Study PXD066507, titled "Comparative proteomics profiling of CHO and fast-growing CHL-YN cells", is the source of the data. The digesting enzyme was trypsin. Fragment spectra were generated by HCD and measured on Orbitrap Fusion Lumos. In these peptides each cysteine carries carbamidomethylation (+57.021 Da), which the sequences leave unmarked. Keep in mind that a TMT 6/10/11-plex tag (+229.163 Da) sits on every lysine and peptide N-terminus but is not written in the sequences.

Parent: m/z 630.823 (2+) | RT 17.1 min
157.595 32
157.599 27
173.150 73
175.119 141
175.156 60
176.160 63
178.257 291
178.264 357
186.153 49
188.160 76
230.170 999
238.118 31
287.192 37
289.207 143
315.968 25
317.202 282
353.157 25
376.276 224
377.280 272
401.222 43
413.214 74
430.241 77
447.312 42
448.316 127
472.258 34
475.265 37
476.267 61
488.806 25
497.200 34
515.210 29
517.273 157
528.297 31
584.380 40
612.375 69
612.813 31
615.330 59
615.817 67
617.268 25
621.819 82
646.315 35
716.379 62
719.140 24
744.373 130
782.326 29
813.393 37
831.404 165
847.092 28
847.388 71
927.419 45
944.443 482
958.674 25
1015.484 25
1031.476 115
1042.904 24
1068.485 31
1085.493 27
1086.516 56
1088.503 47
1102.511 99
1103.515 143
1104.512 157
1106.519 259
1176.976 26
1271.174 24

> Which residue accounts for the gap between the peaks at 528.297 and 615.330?
Gap 87.033: serine (S), residue mass 87.032.

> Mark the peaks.
mz,ion
175.12,y1
430.24,y4
517.27,y5
646.32,y6
847.39,y9
944.44,y10
317.20,b1
528.30,b4
615.33,b5
744.37,b6
831.40,b7
1015.48,b9
1086.52,b10
413.21,y4-NH3
927.42,y10-NH3
813.39,b7-H2O
289.21,a1
716.38,a6
621.82,parent-H2O++
515.21,int PGGSES
230.17,whole tag

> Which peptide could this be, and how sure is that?
SPGGSESPSAR
Reliability: 0.99
Competing matches: nothing close

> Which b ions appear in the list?
b1, b4, b5, b6, b7, b9 and b10.

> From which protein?
Rho GTPase-activating protein 18 (LOC103158731, A0A8C2LG22), residues 184 to 194; it is shared, with other genes numbering 1.